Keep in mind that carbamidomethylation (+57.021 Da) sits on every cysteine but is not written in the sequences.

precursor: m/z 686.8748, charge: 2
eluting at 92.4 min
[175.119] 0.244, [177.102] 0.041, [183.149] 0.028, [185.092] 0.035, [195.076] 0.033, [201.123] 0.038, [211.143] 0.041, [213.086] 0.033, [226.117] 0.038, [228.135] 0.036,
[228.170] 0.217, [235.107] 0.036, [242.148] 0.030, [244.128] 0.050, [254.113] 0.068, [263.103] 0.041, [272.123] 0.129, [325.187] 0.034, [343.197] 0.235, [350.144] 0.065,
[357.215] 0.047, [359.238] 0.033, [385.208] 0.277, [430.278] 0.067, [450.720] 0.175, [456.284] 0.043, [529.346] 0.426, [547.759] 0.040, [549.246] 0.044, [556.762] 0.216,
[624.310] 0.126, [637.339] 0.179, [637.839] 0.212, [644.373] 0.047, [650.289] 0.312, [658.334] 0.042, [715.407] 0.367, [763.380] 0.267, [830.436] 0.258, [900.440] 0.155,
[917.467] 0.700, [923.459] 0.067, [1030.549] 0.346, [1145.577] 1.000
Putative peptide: VKDLSDADVAAIR
Reliability: fair, 75%
Not ruled out: VKDLSDADVAALR (speculative, 25%)
Ion assignments for the leading candidate:
y11 1145.577
y9 917.467
y5 529.346
y7 715.407
y10 1030.549
y8 830.436
y1 175.119
b3 343.197
b2 228.170
y12^2+i 637.839
y12^2 637.339
y9-NH3^2 450.720
y9-NH3 900.440
y4 430.278
internal-KD 244.128
y6 644.373
internal-KDL 357.215
b4 456.284
b6 658.334
b2-NH3 211.143
internal-LS 201.123
b3-H2O 325.187
y3 359.238
internal-VAA 242.148

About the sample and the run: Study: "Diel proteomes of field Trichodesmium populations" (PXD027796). Sample details: organism: Trichodesmium; material: colonies of mixed morphology; setting: open ocean surface, subtropical Atlantic; extract: SDS protein extract, tryptic digest. enzyme=trypsin. MS used: Q Exactive HF.